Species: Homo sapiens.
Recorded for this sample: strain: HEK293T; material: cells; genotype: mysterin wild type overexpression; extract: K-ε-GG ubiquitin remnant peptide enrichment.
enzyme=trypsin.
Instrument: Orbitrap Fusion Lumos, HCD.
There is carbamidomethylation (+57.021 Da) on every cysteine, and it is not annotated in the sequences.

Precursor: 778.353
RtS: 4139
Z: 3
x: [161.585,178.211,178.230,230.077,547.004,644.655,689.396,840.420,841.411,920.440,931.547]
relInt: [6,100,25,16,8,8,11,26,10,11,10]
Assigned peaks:
* 689.396 = y6
* 931.547 = y7
* 840.420 = y13++
* 920.440 = y14++
* 230.077 = b2
Top candidate: DNYTCPTEEEYK(gg)AMVLQK - 90%
Calculated monoisotopic mass: 2332.0351 Da; Matched intensity: 32%; Protein: Geranylgeranyl pyrophosphate synthase (GGPS1, O95749); Protein positions: 134-151; Precursor neutral mass: 2332.037 Da; Order taken from the database: D1-N2, Y3-T4, P6-Y11, A13-K18